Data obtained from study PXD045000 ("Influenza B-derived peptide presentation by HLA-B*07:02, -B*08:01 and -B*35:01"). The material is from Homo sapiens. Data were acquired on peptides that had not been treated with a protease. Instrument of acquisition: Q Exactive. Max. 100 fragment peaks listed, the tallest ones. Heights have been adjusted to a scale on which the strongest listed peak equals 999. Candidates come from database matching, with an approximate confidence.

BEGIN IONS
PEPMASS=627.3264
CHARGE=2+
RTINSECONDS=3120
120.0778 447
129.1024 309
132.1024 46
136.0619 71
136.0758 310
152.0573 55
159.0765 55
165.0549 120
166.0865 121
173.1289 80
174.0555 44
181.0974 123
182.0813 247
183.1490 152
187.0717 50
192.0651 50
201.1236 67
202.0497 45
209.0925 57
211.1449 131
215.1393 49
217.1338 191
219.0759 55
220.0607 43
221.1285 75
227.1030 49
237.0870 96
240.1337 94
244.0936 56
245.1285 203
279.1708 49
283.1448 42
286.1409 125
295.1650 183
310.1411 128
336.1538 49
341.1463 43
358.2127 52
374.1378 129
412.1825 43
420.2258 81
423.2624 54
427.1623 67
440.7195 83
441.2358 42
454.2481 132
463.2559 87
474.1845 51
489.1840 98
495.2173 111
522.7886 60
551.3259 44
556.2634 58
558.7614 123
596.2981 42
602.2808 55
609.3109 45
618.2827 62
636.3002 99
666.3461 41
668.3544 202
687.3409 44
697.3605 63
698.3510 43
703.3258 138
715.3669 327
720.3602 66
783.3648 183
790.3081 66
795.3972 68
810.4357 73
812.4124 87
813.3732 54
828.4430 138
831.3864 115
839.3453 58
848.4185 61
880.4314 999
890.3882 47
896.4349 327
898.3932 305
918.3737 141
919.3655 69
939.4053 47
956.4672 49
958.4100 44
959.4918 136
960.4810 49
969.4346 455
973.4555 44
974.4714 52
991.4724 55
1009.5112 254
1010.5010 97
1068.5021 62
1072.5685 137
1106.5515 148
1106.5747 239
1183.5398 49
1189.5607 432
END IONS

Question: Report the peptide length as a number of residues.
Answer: Its length is 10 residues.

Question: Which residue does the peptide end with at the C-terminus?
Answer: That is tyrosine (Y).

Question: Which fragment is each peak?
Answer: 182.08 y1 | 295.17 y2 | 423.26 y3 | 551.33 y4 | 666.35 y5 | 795.40 y6 | 896.43 y7 | 1009.51 y8 | 1106.57 y9 | 245.13 b2 | 358.21 b3 | 703.33 b6 | 831.39 b7 | 959.49 b8 | 1072.57 b9 | 813.37 b7-H2O | 217.13 a2 | 441.24 int PLTE | 474.18 int TEDQ | 556.26 int PLTED | 136.08 imm Y

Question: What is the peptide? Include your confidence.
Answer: {"FPLTEDQKLY": "near certain"}

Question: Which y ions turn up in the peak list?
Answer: y1, y2, y3, y4, y5, y6, y7, y8 and y9.

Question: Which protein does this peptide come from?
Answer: Bifunctional 3'-5' exonuclease/ATP-dependent helicase WRN (WRN, Q14191), residues 203 to 212.